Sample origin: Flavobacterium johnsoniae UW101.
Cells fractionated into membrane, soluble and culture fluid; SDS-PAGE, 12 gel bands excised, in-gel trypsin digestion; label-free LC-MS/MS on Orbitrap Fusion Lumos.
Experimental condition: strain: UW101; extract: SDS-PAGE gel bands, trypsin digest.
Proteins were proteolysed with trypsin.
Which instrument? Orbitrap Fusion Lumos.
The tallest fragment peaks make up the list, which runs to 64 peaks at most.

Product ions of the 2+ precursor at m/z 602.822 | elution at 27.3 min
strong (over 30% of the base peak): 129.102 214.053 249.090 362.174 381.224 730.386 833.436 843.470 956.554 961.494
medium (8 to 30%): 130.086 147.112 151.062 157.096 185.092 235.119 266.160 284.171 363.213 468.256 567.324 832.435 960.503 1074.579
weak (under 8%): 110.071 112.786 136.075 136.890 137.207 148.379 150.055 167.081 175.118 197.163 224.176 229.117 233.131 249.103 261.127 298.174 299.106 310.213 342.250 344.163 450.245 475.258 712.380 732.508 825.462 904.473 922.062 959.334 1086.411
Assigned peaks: 147.112 y1 +K; 284.171 y2 +H; 381.224 y3 +P; 468.256 y4 +S; 567.324 y5 +V; 730.386 y6 +Y; 843.470 y7 +L; 956.554 y8 +I; 249.090 b2 +TM(+15.99); 362.174 b3 +I; 475.258 b4 +L; 129.102 y1-H2O; 130.086 y1-NH3; 266.160 y2-H2O; 363.213 y3-H2O; 450.245 y4-H2O; 712.380 y6-H2O; 825.462 y7-H2O; 185.092 b2-CH4SO; 298.174 b3-CH4SO; 344.163 b3-H2O; 233.131 M(+15.99)I-CO internal; 235.119 PH internal; 261.127 M(+15.99)I internal; 110.071 H immonium; 136.075 Y immonium
Peptide call: TM(+15.99)ILYVSPHK 99%
PTMs: oxidation on M2; Bond coverage: 8 of 9; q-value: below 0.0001; Source protein: Ribosomal RNA small subunit methyltransferase I (rsmI, A5FMF1); Protein positions: 154-163; Taxon: Flavobacterium johnsoniae; Precursor neutral mass: 1203.629 Da; Order not shown by the fragments: T1-M2